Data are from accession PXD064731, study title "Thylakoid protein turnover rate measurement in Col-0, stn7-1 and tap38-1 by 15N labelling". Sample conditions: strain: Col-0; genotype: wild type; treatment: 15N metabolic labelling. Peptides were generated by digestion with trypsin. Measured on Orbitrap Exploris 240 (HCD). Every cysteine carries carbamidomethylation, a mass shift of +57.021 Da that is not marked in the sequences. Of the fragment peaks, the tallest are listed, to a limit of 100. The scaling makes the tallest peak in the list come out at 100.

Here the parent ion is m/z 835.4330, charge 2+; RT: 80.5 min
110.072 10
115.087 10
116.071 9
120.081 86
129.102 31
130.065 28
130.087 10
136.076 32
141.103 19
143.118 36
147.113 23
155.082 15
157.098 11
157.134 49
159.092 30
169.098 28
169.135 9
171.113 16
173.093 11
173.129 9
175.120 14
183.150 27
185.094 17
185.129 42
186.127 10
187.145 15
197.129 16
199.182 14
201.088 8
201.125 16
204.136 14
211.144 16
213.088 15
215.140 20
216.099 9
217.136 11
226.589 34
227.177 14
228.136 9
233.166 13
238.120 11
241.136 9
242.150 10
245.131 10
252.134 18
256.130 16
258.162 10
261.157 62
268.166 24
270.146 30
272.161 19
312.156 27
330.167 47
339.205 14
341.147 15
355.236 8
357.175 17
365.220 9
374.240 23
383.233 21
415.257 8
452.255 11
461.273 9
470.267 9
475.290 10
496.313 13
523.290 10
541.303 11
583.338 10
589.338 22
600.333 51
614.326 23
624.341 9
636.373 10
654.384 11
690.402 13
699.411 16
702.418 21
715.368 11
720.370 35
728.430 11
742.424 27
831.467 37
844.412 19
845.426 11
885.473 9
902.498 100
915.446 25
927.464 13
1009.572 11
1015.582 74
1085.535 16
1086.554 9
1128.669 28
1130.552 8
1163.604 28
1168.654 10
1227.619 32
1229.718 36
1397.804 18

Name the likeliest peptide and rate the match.
LTDLPFFDLM[+15.9949]SIGGK - 0.99

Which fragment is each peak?
| m/z | ion |
|---|---|
| 147.113 | y1 |
| 204.136 | y2 |
| 261.157 | y3 |
| 374.240 | y4 |
| 461.273 | y5 |
| 1130.552 | y10 |
| 1227.619 | y11 |
| 215.140 | b2 |
| 330.167 | b3 |
| 129.102 | y1-H2O |
| 130.087 | y1-NH3 |
| 197.129 | b2-H2O |
| 312.156 | b3-H2O |
| 187.145 | a2 |
| 120.081 | immonium F |

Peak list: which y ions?
y1, y2, y3, y4, y5, y10 and y11.

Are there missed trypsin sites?
None present.

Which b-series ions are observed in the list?
b2 and b3.

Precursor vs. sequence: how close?
A theoretical m/z of 835.4289 puts the error at +4.9 ppm.